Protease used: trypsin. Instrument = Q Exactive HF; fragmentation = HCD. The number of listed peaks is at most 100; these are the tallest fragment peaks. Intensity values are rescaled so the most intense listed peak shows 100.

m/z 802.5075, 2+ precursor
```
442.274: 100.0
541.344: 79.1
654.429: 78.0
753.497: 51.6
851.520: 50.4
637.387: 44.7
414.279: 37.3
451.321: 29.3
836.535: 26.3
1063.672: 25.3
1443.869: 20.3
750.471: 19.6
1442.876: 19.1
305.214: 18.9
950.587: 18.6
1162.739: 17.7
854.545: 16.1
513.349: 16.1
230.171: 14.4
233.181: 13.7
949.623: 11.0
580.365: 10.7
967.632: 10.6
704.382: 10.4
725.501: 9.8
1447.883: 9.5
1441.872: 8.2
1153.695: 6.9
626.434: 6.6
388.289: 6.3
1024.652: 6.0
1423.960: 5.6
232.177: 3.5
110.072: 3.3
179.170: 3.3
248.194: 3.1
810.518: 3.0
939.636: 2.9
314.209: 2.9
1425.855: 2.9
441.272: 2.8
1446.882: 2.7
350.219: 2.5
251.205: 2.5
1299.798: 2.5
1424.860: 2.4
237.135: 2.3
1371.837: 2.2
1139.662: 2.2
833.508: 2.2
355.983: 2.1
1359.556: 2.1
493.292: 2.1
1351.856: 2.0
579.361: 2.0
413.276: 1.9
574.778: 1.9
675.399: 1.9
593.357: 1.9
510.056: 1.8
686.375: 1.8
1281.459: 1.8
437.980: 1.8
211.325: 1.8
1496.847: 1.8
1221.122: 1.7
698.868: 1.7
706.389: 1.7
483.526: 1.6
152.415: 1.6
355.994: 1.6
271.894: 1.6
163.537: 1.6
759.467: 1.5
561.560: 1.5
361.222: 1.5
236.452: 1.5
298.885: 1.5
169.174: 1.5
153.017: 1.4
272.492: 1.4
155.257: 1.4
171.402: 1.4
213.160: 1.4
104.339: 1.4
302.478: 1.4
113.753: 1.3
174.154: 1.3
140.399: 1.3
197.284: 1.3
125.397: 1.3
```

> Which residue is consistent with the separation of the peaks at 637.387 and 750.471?
The gap equals 113.084 and corresponds to leucine or isoleucine (L/I), which has a residue mass of 113.084.

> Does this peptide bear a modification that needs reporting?
Yes, this peptide carries a TMTpro tag on the N-terminus and a TMTpro tag on K9.

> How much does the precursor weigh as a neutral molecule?
1603.000 Da, obtained as 2 × (m/z − 1.00728).

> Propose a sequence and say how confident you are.
(tmtpro)-HVLVTLGEK(tmtpro) (confidence 0.99)

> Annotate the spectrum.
{"110.072": "H immonium", "213.160": "int(VL)", "305.214": "tag ion", "314.209": "int(LVT)", "413.276": "int(VLVT)", "414.279": "a1", "442.274": "b1", "451.321": "y1", "513.349": "a2", "541.344": "b2", "580.365": "y2", "626.434": "a3", "637.387": "y3", "654.429": "b3", "725.501": "a4", "750.471": "y4", "753.497": "b4", "833.508": "y5-H2O", "836.535": "b5-H2O", "851.520": "y5", "854.545": "b5", "939.636": "a6", "949.623": "b6-H2O", "950.587": "y6", "967.632": "b6", "1024.652": "b7", "1063.672": "y7", "1153.695": "b8", "1162.739": "y8"}

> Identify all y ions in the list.
y1, y2, y3, y4, y5, y6, y7 and y8.